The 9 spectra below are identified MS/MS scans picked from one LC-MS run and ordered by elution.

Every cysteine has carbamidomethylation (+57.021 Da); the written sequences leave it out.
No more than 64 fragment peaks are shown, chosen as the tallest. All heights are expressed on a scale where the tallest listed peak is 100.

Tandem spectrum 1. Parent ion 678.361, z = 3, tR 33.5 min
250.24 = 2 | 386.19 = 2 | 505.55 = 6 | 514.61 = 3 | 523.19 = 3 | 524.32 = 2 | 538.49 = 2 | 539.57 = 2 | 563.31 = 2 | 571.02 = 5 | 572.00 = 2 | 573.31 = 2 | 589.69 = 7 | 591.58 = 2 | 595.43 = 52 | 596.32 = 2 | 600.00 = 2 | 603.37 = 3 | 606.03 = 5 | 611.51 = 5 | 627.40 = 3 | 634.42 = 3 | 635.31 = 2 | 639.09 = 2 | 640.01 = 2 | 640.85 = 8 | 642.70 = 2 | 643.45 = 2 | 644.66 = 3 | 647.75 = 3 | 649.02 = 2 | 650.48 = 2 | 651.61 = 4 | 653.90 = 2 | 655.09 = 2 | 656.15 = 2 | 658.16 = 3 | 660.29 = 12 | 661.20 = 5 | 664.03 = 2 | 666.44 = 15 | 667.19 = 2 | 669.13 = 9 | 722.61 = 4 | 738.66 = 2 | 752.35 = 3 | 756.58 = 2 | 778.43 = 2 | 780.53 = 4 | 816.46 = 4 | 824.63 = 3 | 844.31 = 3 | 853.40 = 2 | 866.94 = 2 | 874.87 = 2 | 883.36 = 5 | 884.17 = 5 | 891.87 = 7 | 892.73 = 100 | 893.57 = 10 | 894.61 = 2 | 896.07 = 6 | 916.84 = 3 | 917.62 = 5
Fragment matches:
514.61 b9^2+
571.02 b10^2+
595.43 y16^3+
603.37 y11^2+
634.42 y6-NH3
640.85 y17^3+
651.61 y6
722.61 y13^2+
780.53 y7
824.63 b14^2+
892.73 y16^2+
Possible identities:
1. IK(+8)PNEHTQAIIEQHGGSR(+10) (confidence 0.99)
Order not shown by the fragments: P3-E5, H6-T7, Q8-A9, Q13-H14, G15-R18

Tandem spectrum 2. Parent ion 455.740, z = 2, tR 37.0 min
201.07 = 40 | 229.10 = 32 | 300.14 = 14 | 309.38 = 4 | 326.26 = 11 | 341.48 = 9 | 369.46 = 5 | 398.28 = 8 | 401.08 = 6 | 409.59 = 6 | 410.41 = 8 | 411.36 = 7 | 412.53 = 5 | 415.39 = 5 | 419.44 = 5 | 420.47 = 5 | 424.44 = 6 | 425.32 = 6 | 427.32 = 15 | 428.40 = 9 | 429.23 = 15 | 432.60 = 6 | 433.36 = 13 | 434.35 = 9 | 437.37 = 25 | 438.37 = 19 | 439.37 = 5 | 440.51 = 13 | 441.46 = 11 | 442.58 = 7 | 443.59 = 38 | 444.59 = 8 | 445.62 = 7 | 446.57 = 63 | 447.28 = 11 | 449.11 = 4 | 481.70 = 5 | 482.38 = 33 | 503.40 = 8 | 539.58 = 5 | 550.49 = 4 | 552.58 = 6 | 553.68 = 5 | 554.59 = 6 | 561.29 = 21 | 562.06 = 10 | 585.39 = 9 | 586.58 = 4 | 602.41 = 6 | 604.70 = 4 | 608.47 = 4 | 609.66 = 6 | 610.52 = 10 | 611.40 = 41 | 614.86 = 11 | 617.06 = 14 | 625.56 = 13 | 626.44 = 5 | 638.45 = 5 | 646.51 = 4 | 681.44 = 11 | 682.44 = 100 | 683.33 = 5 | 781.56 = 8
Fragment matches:
201.07 a2
229.10 b2
300.14 b3
326.26 y3
398.28 y8^2+
425.32 y4
429.23 b4
446.57 precursor-H2O^2+
482.38 y5
585.39 b6
586.58 b6 iso1
611.40 y6
681.44 b7-H2O
682.44 y7
683.33 y7 iso1
Possible identities:
1. DLAEGVNGK(+8) (confidence 0.99)
Order not shown by the fragments: N7-K9

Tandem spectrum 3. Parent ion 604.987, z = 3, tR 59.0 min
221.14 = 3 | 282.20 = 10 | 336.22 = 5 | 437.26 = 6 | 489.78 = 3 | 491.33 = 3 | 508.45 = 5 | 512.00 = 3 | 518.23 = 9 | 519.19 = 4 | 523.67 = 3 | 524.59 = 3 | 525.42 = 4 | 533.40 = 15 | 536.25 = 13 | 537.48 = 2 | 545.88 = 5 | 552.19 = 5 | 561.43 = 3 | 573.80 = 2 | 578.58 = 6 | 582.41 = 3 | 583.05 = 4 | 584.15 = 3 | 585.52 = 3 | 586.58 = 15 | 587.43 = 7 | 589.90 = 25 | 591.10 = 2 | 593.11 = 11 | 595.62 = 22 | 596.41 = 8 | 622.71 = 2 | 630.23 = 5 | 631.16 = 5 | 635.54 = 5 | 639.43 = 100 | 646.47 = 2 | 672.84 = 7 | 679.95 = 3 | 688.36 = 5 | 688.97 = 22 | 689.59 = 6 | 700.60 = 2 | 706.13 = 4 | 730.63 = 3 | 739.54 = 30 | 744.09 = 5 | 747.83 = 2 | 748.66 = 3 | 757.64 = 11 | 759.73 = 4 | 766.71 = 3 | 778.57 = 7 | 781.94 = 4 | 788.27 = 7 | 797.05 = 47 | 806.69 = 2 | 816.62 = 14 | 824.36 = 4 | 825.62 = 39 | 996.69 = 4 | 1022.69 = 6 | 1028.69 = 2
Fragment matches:
221.14 b2
282.20 y2
336.22 b3
437.26 b4
489.78 y9^2+
518.23 b5-H2O
519.19 b5-H2O iso1
533.40 y10^2+
536.25 b5
589.90 y11^2+
639.43 y12^2+
688.97 y13^2+
739.54 y14^2+
757.64 b15-H2O^2+
797.05 y15^2+
816.62 y16-H2O^2+
825.62 y16^2+
Possible identities:
1. YGDTVVLSTATASK(+8)EPR(+10) (confidence 0.99)
Order not shown by the fragments: T9-E15, P16-R17

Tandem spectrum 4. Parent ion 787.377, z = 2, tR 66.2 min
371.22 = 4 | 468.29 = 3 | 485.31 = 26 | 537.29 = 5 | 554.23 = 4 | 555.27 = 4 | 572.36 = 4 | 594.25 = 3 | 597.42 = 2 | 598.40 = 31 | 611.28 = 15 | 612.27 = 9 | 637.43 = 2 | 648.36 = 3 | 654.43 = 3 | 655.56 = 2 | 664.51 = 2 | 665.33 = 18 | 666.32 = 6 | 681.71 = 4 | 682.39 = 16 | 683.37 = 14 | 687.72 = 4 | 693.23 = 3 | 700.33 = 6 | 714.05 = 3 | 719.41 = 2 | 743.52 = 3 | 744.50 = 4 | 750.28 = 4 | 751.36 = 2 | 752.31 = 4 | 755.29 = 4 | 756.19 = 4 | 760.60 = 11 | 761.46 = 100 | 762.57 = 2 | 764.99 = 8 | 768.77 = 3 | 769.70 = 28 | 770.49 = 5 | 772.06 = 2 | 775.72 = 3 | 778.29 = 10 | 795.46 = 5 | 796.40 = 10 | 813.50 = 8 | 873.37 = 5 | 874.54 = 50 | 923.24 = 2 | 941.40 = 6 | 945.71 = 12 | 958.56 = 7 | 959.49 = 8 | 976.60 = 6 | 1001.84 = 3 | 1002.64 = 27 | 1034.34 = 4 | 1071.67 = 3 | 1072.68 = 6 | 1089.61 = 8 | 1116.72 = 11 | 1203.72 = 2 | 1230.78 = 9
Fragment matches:
371.22 y3
468.29 y4-NH3
485.31 y4
554.23 b5-H2O
572.36 b5
598.40 y5
611.28 b6-H2O
665.33 y12^2+
682.39 b7-H2O
700.33 b7
743.52 y6-H2O
744.50 y6-NH3
761.46 y6
762.57 y6 iso1
778.29 precursor-H2O^2+
795.46 b8-H2O
796.40 b8-NH3
813.50 b8
874.54 y7
945.71 y8
958.56 b9-H2O
959.49 b9-NH3
976.60 b9
1002.64 y9
1071.67 b10-H2O
1072.68 b10-NH3
1089.61 b10
1116.72 y10
1203.72 b11
1230.78 y11
Possible identities:
1. EDVNNGAIYINGER(+10) (confidence 0.99)
Order not shown by the fragments: E1-D2, G12-R14

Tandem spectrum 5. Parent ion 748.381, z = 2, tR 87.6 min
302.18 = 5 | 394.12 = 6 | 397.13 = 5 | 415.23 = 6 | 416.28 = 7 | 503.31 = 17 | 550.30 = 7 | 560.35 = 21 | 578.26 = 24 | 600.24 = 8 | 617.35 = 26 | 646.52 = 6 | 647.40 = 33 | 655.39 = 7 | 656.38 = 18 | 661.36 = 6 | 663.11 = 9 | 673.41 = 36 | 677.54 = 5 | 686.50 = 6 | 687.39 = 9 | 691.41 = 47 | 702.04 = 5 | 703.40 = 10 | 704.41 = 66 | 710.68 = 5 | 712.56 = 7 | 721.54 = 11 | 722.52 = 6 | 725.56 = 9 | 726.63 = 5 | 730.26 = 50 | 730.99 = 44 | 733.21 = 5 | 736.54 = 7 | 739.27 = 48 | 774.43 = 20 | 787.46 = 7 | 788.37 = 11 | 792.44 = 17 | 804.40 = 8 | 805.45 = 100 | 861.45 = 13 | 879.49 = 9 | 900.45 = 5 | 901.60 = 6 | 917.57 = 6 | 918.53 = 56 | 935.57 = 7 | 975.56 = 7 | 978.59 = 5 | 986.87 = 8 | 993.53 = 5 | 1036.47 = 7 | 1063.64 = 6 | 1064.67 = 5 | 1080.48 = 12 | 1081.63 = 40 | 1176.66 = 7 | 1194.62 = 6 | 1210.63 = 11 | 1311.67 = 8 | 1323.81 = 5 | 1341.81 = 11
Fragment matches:
302.18 y2
415.23 b4
416.28 y3
503.31 y4
550.30 a5
560.35 b5-H2O
578.26 b5
600.24 y5-NH3
617.35 y5
647.40 y11-H2O^2+
656.38 y11^2+
673.41 b6-H2O
686.50 y6-H2O
687.39 y6-NH3
691.41 b6
704.41 y6
739.27 precursor-H2O^2+
774.43 b7-H2O
787.46 y7-H2O
788.37 y7-NH3
792.44 b7
805.45 y7
861.45 b8-H2O
879.49 b8
900.45 y8-H2O
918.53 y8
975.56 b9-H2O
993.53 b9
1080.48 b10
1081.63 y9
1176.66 b11-H2O
1194.62 b11
1210.63 y10
1311.67 y11
1341.81 b12
Possible identities:
1. ALTEYLTSNSNFK(+8) (confidence 0.99)
Order not shown by the fragments: A1-L2

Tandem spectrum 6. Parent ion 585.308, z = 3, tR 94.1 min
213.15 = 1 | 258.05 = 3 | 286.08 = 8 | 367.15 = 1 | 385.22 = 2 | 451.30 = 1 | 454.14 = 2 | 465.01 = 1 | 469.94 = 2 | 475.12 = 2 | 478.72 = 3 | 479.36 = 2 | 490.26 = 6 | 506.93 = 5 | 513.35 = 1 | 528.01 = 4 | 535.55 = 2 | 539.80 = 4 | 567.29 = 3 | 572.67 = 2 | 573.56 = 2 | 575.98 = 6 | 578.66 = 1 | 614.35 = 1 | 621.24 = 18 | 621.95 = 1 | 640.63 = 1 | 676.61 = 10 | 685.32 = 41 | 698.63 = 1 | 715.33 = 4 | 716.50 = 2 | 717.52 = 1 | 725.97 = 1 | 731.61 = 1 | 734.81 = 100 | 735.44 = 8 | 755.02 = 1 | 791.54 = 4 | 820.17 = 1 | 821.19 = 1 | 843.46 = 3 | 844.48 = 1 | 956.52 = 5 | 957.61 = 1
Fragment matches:
258.05 a3
286.08 b3
528.01 y13^3+
539.80 y9^2+
621.24 y10^2+
676.61 y11-H2O^2+ or b6
685.32 y11^2+
734.81 y12^2+
791.54 y13^2+
Possible identities:
1. DGIVQYEGELDTLK(+8)R(+10) (confidence 0.99)
Order not shown by the fragments: D1-G2, E7-R15

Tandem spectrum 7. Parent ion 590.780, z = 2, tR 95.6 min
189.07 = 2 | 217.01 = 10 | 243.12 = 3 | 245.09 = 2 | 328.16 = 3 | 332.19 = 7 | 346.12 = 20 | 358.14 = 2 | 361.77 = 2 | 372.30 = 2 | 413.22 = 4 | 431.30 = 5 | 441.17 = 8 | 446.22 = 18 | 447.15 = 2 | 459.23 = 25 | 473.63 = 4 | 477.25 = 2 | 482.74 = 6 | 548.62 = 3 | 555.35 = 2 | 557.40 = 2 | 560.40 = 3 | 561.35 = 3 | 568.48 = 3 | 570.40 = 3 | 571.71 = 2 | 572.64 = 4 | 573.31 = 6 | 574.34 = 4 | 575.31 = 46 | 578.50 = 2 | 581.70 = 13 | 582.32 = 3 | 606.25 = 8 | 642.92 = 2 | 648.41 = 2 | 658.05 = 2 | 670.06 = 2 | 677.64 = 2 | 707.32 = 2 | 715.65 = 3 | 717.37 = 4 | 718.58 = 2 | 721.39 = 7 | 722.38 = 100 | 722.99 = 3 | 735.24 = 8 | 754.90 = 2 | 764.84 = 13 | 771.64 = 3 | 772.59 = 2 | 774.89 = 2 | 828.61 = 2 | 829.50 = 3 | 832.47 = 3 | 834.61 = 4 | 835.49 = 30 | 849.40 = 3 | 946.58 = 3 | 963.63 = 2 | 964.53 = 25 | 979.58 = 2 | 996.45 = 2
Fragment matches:
189.07 a2
217.01 b2
328.16 b3-H2O
332.19 y2
346.12 b3
441.17 b4-H2O
446.22 y3
447.15 y3 iso1
459.23 b4
482.74 y7^2+
575.31 y4
581.70 precursor-H2O^2+
606.25 b5
717.37 b6-H2O
722.38 y5
735.24 b6
835.49 y6
849.40 b7
964.53 y7
996.45 b8
Possible identities:
1. TDELFENFR(+10) (confidence 0.99)
Order not shown by the fragments: T1-D2

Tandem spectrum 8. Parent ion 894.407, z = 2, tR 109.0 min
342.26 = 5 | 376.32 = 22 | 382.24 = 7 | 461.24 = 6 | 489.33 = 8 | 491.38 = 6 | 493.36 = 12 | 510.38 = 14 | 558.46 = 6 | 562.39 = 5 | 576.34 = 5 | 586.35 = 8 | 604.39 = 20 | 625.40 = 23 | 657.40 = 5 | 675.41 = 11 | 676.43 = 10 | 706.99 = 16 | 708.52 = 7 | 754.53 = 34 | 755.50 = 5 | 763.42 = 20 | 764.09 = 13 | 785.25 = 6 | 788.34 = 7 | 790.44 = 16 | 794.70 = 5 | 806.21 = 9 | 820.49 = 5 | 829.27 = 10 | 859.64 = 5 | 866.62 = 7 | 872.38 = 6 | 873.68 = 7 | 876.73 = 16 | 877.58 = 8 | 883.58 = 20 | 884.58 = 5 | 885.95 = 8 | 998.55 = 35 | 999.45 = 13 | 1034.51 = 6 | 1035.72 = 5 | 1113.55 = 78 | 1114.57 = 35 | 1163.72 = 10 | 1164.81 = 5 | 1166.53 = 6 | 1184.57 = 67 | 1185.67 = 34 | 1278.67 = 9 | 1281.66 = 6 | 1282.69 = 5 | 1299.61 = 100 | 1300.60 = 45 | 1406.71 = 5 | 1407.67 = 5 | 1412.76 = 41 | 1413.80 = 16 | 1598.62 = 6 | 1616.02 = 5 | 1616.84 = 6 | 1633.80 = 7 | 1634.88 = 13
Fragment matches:
376.32 b3
382.24 y3
489.33 b4
493.36 y4-NH3
510.38 y4
576.34 a5
586.35 b5-H2O
604.39 b5
625.40 y5
657.40 b6-H2O
675.41 b6
706.99 y12^2+
754.53 y6
755.50 y6 iso1
763.42 y13^2+
790.44 b7
883.58 y7
884.58 y7 iso1
998.55 y8
999.45 y8 iso1
1034.51 b9
1113.55 y9
1114.57 y9 iso1
1163.72 b10
1164.81 b10 iso1
1166.53 y10-H2O
1184.57 y10
1185.67 y10 iso1
1278.67 b11
1281.66 y11-H2O
1282.69 y11-H2O iso1
1299.61 y11
1300.60 y11 iso1
1406.71 b12
1412.76 y12
1413.80 y12 iso1
1616.84 b14-NH3
1633.80 b14
Possible identities:
1. FDILDADDEEDQNLK(+8) (confidence 0.99)
Order not shown by the fragments: F1-D2, N13-L14

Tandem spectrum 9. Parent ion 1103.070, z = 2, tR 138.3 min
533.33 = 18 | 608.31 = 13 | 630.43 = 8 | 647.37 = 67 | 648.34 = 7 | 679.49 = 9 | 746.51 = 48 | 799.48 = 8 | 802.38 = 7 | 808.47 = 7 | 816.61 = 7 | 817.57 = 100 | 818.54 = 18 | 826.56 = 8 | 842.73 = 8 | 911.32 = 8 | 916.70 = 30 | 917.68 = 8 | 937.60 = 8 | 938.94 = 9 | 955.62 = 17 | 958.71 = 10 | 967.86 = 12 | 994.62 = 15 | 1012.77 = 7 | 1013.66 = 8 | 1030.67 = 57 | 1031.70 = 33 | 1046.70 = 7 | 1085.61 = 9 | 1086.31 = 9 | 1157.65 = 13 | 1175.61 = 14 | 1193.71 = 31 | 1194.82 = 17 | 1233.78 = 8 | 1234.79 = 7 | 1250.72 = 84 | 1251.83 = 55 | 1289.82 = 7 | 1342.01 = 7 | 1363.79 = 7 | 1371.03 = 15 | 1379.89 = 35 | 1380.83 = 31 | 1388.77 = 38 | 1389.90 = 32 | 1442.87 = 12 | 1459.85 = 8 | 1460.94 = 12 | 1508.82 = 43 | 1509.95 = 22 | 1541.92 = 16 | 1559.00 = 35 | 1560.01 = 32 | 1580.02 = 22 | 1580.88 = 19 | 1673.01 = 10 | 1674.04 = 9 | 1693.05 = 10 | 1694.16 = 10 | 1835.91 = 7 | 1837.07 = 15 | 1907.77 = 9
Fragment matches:
533.33 y5
630.43 y6-NH3
647.37 y6
648.34 y6 iso1
679.49 b7-H2O
746.51 y7
799.48 y8-H2O
808.47 b8-H2O
817.57 y8
818.54 y8 iso1
826.56 b8
911.32 y17^2+
916.70 y9
917.68 y9 iso1
937.60 b9-H2O
955.62 b9
958.71 y18-H2O^2+
967.86 y18^2+
994.62 b10-H2O
1013.66 y10-NH3
1030.67 y10
1031.70 y10 iso1
1157.65 b11-H2O
1175.61 b11
1193.71 y11
1194.82 y11 iso1
1233.78 y12-NH3
1234.79 y12-NH3 iso1
1250.72 y12
1251.83 y12 iso1
1289.82 b12
1379.89 y13
1380.83 y13 iso1
1388.77 b13
1389.90 b13 iso1
1442.87 b14-NH3
1459.85 b14
1508.82 y14
1509.95 y14 iso1
1541.92 b15-NH3
1559.00 b15
1560.01 b15 iso1
1580.02 y15
1580.88 y15 iso1
1673.01 b16
1674.04 b16 iso1
1693.05 y16
1694.16 y16 iso1
1835.91 b17
Possible identities:
1. SIALQLAEEGYNVAVNYAGSK(+8) (confidence 0.99)
Order not shown by the fragments: S1-A3, A18-K21

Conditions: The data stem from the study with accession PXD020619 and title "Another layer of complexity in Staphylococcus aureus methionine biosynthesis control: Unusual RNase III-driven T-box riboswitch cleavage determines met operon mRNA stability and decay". This one is from Staphylococcus aureus subsp. aureus str. Newman. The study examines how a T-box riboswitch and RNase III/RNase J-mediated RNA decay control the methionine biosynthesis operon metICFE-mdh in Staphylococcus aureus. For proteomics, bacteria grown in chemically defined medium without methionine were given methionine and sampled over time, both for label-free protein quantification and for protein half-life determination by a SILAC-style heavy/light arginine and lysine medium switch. Enzymatic digestion was performed using trypsin. MS2 fragmentation method: CID. Fragment masses are of low resolution, good to about 0.5 m/z.